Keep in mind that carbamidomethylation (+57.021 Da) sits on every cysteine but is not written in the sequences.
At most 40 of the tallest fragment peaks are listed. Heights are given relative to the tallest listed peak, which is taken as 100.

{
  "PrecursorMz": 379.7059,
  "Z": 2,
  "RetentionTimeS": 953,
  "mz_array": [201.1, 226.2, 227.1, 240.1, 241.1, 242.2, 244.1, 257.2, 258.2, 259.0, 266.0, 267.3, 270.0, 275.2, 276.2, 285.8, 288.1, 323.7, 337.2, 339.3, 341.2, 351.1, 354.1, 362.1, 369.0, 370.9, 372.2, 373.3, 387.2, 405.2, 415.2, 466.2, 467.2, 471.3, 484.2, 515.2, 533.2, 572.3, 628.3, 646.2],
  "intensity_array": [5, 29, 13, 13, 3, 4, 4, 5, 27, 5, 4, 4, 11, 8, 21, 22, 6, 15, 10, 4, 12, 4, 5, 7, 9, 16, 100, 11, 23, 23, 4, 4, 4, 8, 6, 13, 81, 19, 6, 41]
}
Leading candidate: GETVPQK (firm, 99%)
Precursor error: +0.3 ppm | Explained intensity: 40% | Neutral mass: 757.397 Da
Fragment assignments:
m/z 275.2: y2+
m/z 372.2: y3+
m/z 471.3: y4+
m/z 572.3: y5+
m/z 288.1: b3+
m/z 387.2: b4+
m/z 484.2: b5+
m/z 257.2: y2-H2O+
m/z 258.2: y2-NH3+
m/z 270.0: b3-H2O+
m/z 466.2: b5-H2O+
m/z 370.9: parent-H2O++
m/z 373.3: y3+ iso1

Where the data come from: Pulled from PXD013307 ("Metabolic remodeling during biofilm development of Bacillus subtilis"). Origin (species): Bacillus subtilis subsp. subtilis NCIB 3610 = ATCC 6051 = DSM 10. Conditions of this sample: strain: NCIB 3610; material: pellicle biofilm cells; time: 28 h. Digestion enzyme: trypsin. Fragmented by HCD. Fragments were measured at unit resolution, so match them within 0.5 m/z.